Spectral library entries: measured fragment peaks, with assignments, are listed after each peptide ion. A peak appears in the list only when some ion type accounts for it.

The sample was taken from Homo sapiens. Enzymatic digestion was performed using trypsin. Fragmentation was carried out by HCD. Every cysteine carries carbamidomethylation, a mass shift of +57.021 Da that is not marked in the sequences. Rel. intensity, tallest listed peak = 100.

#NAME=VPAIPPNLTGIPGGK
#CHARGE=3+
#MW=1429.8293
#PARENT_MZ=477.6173
129.103 | 5.08 [y1-H2O]
141.102 | 5.01 [internal-PA-CO]
147.113 | 2.62 [y1]
155.081 | 2.60 [internal-PG]
169.097 | 13.35 [internal-PA]
169.134 | 4.20 [a2]
186.124 | 2.79 [y2-H2O]
197.129 | 6.23 [b2]
204.134 | 8.20 [y2]
212.103 | 9.33 [internal-PN]
261.156 | 11.30 [y3]
268.166 | 9.32 [b3]
282.181 | 10.35 [internal-PAI]
309.156 | 29.37 [internal-PPN]
340.198 | 7.78 [y4-H2O]
353.255 | 6.87 [a4]
358.209 | 100.00 [y4]
379.235 | 4.74 [internal-PAIP]
381.251 | 13.76 [b4]
422.241 | 6.80 [internal-IPPN]
468.268 | 3.36 [y10-H2O++]
471.292 | 3.52 [y5]
516.796 | 17.26 [y11-H2O++]
525.801 | 3.59 [y11++]
528.315 | 24.90 [y6]
575.357 | 1.62 [b6]
590.331 | 3.81 [internal-PAIPPN]
629.363 | 20.84 [y7]
661.403 | 3.41 [a7]
689.399 | 22.91 [b7]
742.444 | 4.12 [y8]
802.482 | 3.62 [b8]
935.529 | 1.74 [y10-H2O]
Probability correct: 0.99

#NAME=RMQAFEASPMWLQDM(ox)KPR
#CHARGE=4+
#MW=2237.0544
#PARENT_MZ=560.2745
120.082 | 69.82 [F immonium]
159.093 | 14.20 [W immonium]
201.107 | 24.78 [internal-PM-CO]
229.102 | 22.35 [internal-PM]
242.156 | 5.43 [y4-CH4SO++]
244.127 | 6.12 [b4++]
255.149 | 5.44 [y2-NH3]
272.174 | 30.18 [y2]
274.156 | 7.29 [y4++]
277.119 | 7.29 [internal-FE]
288.150 | 10.35 [b2]
290.134 | 7.44 [internal-MW-CO]
317.663 | 6.29 [b5++]
318.129 | 8.53 [internal-MW]
382.184 | 10.00 [b6++]
387.186 | 5.90 [y6-NH3++]
400.269 | 7.59 [y3]
415.182 | 16.20 [internal-PMW]
416.211 | 30.91 [b3]
439.888 | 26.39 [y10+++]
452.245 | 9.82 [y7++]
459.253 | 38.31 [a4]
483.307 | 14.07 [y4-CH4SO]
487.247 | 100.00 [b4]
513.284 | 11.45 [y8-CH4SO++]
528.266 | 6.07 [internal-PMWL]
536.772 | 10.09 [y8-NH3++]
545.283 | 45.26 [y8++]
547.306 | 17.08 [y4]
578.803 | 6.07 [y9-CH4SO++]
598.336 | 11.34 [y5-CH4SO]
606.322 | 21.48 [a5]
610.804 | 28.03 [y9++]
627.330 | 29.76 [y10-CH4SO++]
634.316 | 54.00 [b5]
659.330 | 80.96 [y10++]
662.334 | 20.39 [y5]
670.842 | 10.23 [y11-CH4SO++]
702.845 | 22.01 [y11++]
706.363 | 6.16 [y12-CH4SO++]
726.395 | 19.01 [y6-CH4SO]
735.365 | 16.63 [a6]
738.365 | 18.74 [y12++]
763.359 | 80.27 [b6]
790.391 | 31.91 [y6]
793.881 | 9.28 [y13-H2O++]
802.885 | 10.40 [y13++]
806.398 | 7.58 [a7]
834.398 | 31.10 [b7]
839.478 | 26.17 [y7-CH4SO]
903.475 | 32.42 [y7]
921.425 | 12.93 [b8]
1025.562 | 20.89 [y8-CH4SO]
1089.559 | 23.61 [y8]
1156.596 | 5.35 [y9-CH4SO]
1220.599 | 5.50 [y9]
Probability correct: 0.99

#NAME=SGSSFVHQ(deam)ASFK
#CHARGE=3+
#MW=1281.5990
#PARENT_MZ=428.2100
110.072 | 30.20 [H immonium]
117.066 | 41.82 [a2]
120.081 | 74.61 [F immonium]
129.102 | 35.45 [y1-H2O]
130.086 | 29.66 [y1-NH3]
145.061 | 47.46 [b2]
147.113 | 30.00 [y1]
207.113 | 24.19 [internal-SF-CO]
214.082 | 12.81 [b3-H2O]
232.092 | 7.09 [b3]
235.108 | 16.55 [internal-SF]
237.135 | 8.29 [internal-VH]
267.109 | 14.55 [internal-HQ(deam)]
294.181 | 16.94 [y2]
304.129 | 27.71 [internal-SSF-H2O]
322.139 | 8.65 [internal-SSF]
338.146 | 9.02 [internal-HQ(deam)A]
359.680 | 51.71 [y6++]
366.179 | 6.06 [internal-VHQ(deam)]
381.215 | 14.82 [y3]
384.203 | 4.96 [internal-FVH]
409.214 | 30.83 [y7++]
422.201 | 8.45 [prec-H2O+++]
425.179 | 7.09 [internal-HQ(deam)AS]
434.241 | 5.52 [y4-H2O]
452.250 | 34.57 [y4]
482.748 | 24.56 [y8++]
517.256 | 5.72 [y9-H2O++]
526.264 | 34.11 [y9++]
560.775 | 5.17 [y10-H2O++]
563.283 | 7.68 [y5-H2O]
569.781 | 28.34 [y10++]
581.293 | 52.98 [y5]
589.287 | 21.78 [y11-H2O++]
598.291 | 24.63 [y11++]
700.344 | 8.03 [y6-H2O]
718.352 | 100.00 [y6]
817.419 | 38.21 [y7]
884.392 | 7.59 [b9-H2O]
964.491 | 12.96 [y8]
Probability correct: 0.90

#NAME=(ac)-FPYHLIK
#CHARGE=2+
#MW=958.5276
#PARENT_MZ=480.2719
110.072 | 10.27 [H immonium]
111.074 | 2.27 [H immonium iso1]
120.081 | 50.29 [F immonium]
129.103 | 12.34 [y1-H2O]
130.087 | 11.36 [y1-NH3]
136.076 | 1.27 [Y immonium]
147.113 | 20.60 [y1]
162.092 | 56.04 [a1]
190.087 | 10.64 [b1]
223.156 | 3.97 [internal-HL-CO]
233.129 | 18.08 [internal-PY-CO]
251.151 | 12.19 [internal-HL]
260.197 | 6.40 [y2]
261.124 | 5.74 [internal-PY]
287.140 | 1.84 [b2]
301.130 | 7.00 [internal-YH]
337.206 | 2.09 [y5++]
364.236 | 5.30 [internal-HLI]
373.282 | 6.95 [y3]
385.732 | 100.00 [y6++]
398.183 | 27.24 [internal-PYH]
414.215 | 10.34 [internal-YHL]
492.331 | 1.17 [y4-H2O]
510.342 | 28.57 [y4]
511.270 | 34.72 [internal-PYHL]
527.299 | 3.59 [internal-YHLI]
587.261 | 3.11 [b4]
624.353 | 18.13 [internal-PYHLI]
673.405 | 30.17 [y5]
770.458 | 45.21 [y6]
Probability correct: 0.99